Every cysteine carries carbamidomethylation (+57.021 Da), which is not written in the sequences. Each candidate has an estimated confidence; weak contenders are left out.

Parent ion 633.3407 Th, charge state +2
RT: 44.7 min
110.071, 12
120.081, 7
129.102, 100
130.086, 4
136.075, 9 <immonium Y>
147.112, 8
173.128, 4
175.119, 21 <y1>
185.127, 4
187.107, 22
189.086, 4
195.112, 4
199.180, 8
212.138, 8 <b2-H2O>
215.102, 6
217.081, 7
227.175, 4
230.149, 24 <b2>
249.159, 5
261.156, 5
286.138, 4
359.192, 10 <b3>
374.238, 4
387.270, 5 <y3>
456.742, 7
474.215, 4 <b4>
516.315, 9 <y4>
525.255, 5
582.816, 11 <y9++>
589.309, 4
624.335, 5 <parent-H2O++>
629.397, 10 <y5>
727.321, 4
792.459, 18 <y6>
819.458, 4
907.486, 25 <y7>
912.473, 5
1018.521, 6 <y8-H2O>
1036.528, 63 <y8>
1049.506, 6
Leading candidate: TKEDYIELVR
Probability correct: 99%
Other candidates: nothing close
Modifications: none; Chemical formula: C56H92N14O19; Calculated mass: 1264.6663 Da; Measured neutral mass: 1264.667 Da; Residues the ladder does not order: L8-V9

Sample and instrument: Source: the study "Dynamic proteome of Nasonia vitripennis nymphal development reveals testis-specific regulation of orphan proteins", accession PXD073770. Sample origin: Nasonia vitripennis. Proteins were digested with trypsin. The instrument in this experiment was Q Exactive HF.